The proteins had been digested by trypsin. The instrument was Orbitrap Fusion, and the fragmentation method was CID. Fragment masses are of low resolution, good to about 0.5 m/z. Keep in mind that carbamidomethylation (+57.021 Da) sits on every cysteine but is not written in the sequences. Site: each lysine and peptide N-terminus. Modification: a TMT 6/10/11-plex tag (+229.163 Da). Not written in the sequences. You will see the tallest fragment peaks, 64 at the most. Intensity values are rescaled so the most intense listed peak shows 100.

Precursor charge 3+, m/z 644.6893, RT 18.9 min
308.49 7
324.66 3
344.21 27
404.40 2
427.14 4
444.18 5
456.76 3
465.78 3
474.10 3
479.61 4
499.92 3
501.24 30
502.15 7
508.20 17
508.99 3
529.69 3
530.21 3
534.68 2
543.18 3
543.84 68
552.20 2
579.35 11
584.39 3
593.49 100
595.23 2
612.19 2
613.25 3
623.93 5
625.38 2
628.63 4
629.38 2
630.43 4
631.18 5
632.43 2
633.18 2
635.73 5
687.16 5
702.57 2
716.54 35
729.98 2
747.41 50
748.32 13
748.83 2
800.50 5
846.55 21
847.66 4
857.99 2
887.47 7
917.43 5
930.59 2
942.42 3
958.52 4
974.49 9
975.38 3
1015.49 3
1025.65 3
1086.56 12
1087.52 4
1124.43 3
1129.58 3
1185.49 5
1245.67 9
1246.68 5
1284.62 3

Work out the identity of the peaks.
501.24 y5, 324.66 y6++ +F, 747.41 y7 +V, 846.55 y8 +V, 917.43 y9 +A, 974.49 y10 +G, 1245.67 y13 +ISA, 344.21 b4++, 887.47 b6 +IS, 444.18 b6++, 958.52 b7 +A, 1015.49 b8 +G, 508.20 b8++, 1086.56 b9 +A, 543.84 b9++, 593.49 b10++ +V, 1284.62 b11 +V, 716.54 b12++ +F, 502.15 y5 13C, 748.32 y7 13C, 847.66 y8 13C, 975.38 y10 13C, 1087.52 b9 13C, 1246.68 y13 13C

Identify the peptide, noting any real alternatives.
RGEDISAGAVVFPAGTR
Est. probability: 99%

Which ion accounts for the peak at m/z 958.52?
At m/z 958.52 the ion is b7, which denotes the first 7 residues (RGEDISA), charge 1+.

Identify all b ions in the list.
b4, b6, b7, b8, b9, b10, b11 and b12.

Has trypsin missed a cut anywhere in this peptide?
The missed-cleavage count is 1, with no cut after R1.